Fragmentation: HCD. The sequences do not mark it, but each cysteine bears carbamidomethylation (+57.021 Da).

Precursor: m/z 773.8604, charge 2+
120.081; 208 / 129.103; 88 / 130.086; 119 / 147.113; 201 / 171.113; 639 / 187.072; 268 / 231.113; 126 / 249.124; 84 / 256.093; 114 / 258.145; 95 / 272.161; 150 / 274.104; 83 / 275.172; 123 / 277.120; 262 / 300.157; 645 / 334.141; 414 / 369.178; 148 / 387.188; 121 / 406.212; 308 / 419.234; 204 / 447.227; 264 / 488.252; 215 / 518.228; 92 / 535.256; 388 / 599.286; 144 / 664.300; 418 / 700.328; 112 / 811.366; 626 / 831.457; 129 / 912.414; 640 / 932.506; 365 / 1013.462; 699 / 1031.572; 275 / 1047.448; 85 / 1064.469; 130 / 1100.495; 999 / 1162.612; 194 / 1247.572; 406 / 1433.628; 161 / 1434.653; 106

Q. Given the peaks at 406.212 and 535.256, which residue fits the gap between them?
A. A difference of 129.044 is observed; it matches glutamate (E), residue mass 129.043.

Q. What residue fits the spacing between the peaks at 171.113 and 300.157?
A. The gap equals 129.044 and corresponds to glutamate (E), which has a residue mass of 129.043.

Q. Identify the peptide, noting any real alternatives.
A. {"IGEFSTTFEEMQK": "almost certain, 99%"}

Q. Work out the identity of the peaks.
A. 147.11 = y1, 275.17 = y2, 406.21 = y3, 535.26 = y4, 664.30 = y5, 811.37 = y6, 912.41 = y7, 1013.46 = y8, 1100.50 = y9, 1247.57 = y10, 1433.63 = y12, 171.11 = b2, 300.16 = b3, 447.23 = b4, 129.10 = y1-H2O, 130.09 = y1-NH3, 258.15 = y2-NH3, 518.23 = y4-NH3, 272.16 = a3, 187.07 = int. GE, 231.11 = int. TF-H2O, 249.12 = int. TF, 277.12 = int. EF, 334.14 = int. GEF, 120.08 = Imm-F

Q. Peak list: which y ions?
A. y1, y2, y3, y4, y5, y6, y7, y8, y9, y10 and y12.

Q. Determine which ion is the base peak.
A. It is y9 at m/z 1100.495: the last 9 residues (STTFEEMQK), charge 1+.

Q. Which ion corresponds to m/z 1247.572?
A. Ion: y10. m/z: 1247.572. Corresponds to the last 10 residues (FSTTFEEMQK), charge 1+.